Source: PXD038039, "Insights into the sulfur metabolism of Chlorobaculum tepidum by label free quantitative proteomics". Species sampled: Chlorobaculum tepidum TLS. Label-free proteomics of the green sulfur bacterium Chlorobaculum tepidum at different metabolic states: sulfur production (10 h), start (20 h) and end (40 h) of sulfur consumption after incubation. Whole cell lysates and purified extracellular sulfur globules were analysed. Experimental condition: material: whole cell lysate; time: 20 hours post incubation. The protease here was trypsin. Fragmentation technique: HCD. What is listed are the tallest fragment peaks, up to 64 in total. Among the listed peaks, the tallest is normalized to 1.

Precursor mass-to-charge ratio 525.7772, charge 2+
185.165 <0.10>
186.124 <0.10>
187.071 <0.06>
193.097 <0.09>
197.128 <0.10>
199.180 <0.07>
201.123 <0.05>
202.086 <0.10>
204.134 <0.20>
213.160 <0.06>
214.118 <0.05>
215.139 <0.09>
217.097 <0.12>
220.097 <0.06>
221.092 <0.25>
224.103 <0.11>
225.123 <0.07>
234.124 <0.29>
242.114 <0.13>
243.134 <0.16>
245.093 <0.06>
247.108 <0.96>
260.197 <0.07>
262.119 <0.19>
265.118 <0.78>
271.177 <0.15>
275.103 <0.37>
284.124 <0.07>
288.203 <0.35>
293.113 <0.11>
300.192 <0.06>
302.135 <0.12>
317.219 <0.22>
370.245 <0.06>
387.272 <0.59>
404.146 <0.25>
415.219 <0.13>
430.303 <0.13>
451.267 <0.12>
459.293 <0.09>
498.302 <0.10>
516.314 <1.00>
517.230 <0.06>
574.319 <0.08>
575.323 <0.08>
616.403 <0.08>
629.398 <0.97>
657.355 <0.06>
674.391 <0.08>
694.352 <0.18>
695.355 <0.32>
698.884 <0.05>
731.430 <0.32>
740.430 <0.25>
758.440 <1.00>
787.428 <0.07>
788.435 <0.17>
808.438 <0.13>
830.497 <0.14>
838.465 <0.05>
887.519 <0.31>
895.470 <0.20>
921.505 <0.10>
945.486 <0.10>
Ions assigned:
m/z 288.20: y(2) +IR
m/z 387.27: y(3) +V
m/z 516.31: y(4) +E
m/z 629.40: y(5) +L
m/z 758.44: y(6) +E
m/z 921.51: y(7) +Y
m/z 293.11: b(2) +EY
m/z 271.18: y(2)-NH3
m/z 370.25: y(3)-NH3
m/z 498.30: y(4)-H2O
m/z 740.43: y(6)-H2O
m/z 275.10: b(2)-H2O
m/z 404.15: b(3)-H2O
m/z 517.23: b(4)-H2O
m/z 265.12: a(2)
m/z 185.17: int(VI-CO)
m/z 213.16: int(VI)
m/z 215.14: int(EL-CO)
m/z 225.12: int(EL-H2O)
m/z 243.13: int(EL)
First choice: EYELEVIR
Confidence in the match: 99%
Close rivals: nothing close
Intensity explained: 51% | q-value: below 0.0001 | Species: Chlorobaculum tepidum | Order not fixed by the main ion series: I7-R8
Likely also present: YGVDSVIIGK (2+), giving y(2) 204.13, b(2) 221.09, y(3) 317.22, y(4) 430.30, y(6) 616.40, y(7) 731.43, y(8) 830.50, y(9) 887.52